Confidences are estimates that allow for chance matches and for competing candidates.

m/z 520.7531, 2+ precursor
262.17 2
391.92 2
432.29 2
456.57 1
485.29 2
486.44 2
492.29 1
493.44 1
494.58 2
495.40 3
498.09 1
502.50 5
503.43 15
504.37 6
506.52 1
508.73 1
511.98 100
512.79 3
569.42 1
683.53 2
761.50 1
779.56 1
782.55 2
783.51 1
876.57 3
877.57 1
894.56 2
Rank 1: EEVNHAVDK
Posterior probability: 0.99
Elemental formula: C43H69N13O17
Monoisotopic mass: 1039.4934 Da
Precursor error: -1.7 ppm
Cleavages seen: 2 of 8
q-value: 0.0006
Measured neutral mass: 1039.492 Da
Ion assignments: {"precursor-H2O++": 511.98, "b8-H2O": 876.57, "y7": 782.55, "y6": 683.53, "y7 isotope": 783.51}

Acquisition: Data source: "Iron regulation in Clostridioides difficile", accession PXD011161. The sample was taken from Clostridioides difficile 050-P50-2011. Sample conditions: material: cells (cytoplasmic proteome); genotype: wild type; treatment: high iron; dose: 15 µM iron; time: exponential growth phase; medium: Clostridium difficile minimal medium (CDMM). Proteolytic enzyme: trypsin. Mass spectrometer LTQ Orbitrap Elite, fragmentation CID. Fragment masses are of low resolution, good to about 0.5 m/z.